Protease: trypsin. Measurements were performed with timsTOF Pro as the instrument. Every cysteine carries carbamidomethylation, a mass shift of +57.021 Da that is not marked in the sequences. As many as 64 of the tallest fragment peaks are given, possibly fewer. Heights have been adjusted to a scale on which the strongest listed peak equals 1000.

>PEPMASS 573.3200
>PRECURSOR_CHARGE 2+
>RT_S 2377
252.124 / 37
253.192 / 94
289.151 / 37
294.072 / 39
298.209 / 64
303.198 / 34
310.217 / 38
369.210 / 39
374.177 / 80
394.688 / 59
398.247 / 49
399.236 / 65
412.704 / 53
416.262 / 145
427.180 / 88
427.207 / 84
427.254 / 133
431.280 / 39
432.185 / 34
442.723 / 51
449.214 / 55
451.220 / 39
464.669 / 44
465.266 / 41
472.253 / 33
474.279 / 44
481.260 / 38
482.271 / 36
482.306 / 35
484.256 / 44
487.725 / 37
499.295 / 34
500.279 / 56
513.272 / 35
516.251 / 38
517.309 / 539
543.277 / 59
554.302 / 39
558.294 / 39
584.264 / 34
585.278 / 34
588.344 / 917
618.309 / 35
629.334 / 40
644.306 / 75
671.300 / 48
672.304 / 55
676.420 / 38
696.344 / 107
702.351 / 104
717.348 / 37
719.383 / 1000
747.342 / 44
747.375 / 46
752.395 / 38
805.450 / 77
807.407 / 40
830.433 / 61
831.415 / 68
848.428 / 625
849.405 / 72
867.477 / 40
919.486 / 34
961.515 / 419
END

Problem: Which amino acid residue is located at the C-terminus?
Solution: Residue: arginine (R).

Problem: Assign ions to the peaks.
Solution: 416.262 = y(3) +QLR, 517.309 = y(4) +T, 588.344 = y(5) +A, 719.383 = y(6) +M, 848.428 = y(7) +E, 961.515 = y(8) +L, 481.260 = y(8)++, 298.209 = b(3) +ALL, 427.254 = b(4) +E, 558.294 = b(5) +M, 629.334 = b(6) +A, 398.247 = y(3)-H2O, 399.236 = y(3)-NH3, 499.295 = y(4)-H2O, 500.279 = y(4)-NH3, 702.351 = y(6)-NH3, 472.253 = y(8)-H2O++, 374.177 = internal LEM

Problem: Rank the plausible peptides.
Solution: ALLEMATQLR (confidence 99%)

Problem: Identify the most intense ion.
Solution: The annotation at m/z 719.383 is y(6), which stands for the last 6 residues (MATQLR), charge 1+.

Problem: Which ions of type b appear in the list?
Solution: b3, b4, b5 and b6.